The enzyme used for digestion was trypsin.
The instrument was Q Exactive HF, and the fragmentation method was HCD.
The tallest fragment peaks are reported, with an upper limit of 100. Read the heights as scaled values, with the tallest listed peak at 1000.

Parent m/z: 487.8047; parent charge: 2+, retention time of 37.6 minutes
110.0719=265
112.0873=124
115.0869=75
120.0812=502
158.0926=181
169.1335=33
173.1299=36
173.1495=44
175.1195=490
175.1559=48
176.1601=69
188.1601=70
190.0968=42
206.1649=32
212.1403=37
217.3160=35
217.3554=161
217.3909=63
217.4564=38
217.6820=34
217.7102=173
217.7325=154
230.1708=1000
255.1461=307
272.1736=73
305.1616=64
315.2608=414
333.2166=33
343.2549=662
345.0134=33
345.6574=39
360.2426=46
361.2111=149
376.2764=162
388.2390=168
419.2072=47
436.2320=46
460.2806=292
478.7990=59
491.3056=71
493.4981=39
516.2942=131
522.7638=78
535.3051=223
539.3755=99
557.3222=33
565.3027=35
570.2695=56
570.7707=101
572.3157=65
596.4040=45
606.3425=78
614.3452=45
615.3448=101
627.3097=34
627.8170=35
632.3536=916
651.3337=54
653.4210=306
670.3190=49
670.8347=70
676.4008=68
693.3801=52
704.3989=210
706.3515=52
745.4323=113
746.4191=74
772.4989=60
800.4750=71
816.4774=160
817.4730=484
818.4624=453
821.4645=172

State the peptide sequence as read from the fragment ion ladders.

At charge 2+, a precursor m/z of 487.8047 gives a neutral mass of 973.595 Da.

y ions: C-terminus first, starting mass water plus a proton (19.018):
y1 175.1195: +156.1017 = R
y(n) 436.2320: +261.1125 = perhaps F + N (order unknown)
y(n) 535.3051: +99.0731 = V
y(n) 632.3536: +97.0485 = P
MH+ minus the last y ion: 342.25 = L/I with the terminal +229.16

From the N-terminus, the b series, with one proton (1.007) as its origin:
b1 343.2549: +342.2476 = L/I with the terminal +229.16
b3 539.3755: +196.1206 = perhaps P + V (order unknown)
b4 596.4040: +57.0285 = G
b5 653.4210: +57.0170 = G
From the final b ion to the whole peptide (MH+ minus water): 303.17 = perhaps F + R (order unknown)

b 653.4210 plus y 175.1195 differs from the neutral mass plus two protons by 147.07 = F

The match is [TMT6plex]-LPVGGFR (calculated mass 973.591 Da). The masses do not tell L from I, so that choice is not read from the ladders.

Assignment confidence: 99%
Explained peaks: 230.1708: intact tag | 632.3536: y6 | 343.2549: b1 | 120.0812: imm. F | 175.1195: y1 | 315.2608: a1 | 653.4210: b5 | 535.3051: y5 | 158.0926: y1-NH3 | 112.0873: imm. R-NH3 | 539.3755: b3 | 305.1616: y2-NH3 | 478.7990: prec-H2O^2 | 419.2072: y4-NH3 | 436.2320: y4 | 596.4040: b4